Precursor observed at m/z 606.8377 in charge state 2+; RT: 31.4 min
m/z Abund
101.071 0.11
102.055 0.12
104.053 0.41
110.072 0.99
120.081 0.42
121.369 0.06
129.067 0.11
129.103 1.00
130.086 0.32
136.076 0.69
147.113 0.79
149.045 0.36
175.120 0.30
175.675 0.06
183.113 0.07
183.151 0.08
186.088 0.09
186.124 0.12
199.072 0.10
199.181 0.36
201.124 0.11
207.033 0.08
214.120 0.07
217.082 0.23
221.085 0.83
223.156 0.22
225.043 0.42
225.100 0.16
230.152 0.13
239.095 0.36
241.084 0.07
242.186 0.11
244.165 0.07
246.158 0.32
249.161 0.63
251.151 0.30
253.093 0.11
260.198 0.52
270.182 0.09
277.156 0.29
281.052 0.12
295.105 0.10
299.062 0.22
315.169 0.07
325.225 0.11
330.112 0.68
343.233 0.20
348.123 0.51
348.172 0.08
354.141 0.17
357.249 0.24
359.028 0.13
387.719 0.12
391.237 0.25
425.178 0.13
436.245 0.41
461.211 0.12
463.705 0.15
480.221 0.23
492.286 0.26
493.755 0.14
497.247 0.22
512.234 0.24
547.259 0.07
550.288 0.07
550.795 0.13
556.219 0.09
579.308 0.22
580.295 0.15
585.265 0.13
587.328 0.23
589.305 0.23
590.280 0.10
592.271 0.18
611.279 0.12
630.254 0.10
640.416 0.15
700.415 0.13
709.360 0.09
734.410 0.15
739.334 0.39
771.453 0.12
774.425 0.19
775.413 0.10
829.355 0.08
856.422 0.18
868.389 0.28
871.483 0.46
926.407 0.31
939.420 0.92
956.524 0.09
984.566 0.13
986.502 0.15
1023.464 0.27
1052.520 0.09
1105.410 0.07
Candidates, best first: {"IIDHTFEPLK": 0.99}
Modified residues: none | Elemental formula: C57H89N13O16 | Protein match: Required for respiratory growth protein 7, mitochondrial (RRG7, Q08774) | Position in protein: 111-120 | Precursor neutral mass: 1211.661 Da
Matched peaks: 129.10 y1-H2O, 110.07 Imm-H, 147.11 y1, 260.20 y2, 871.48 y7, 120.08 Imm-F, 436.25 y7²⁺, 199.18 a2, 130.09 y1-NH3, 357.25 y3, 856.42 b7, 354.14 int DHT, 986.50 y8, 734.41 y6, 493.76 y8²⁺, 102.06 Imm-E, 242.19 y2-H2O, 709.36 b6-H2O, 550.29 y9²⁺

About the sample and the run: The sample was prepared from Saccharomyces cerevisiae. Experimental condition: material: mitochondria; genotype: wild type; method: Orbitrap Exploris 480, DDA positive mode. Proteins were subjected to digestion with trypsin. Fragmentation | HCD.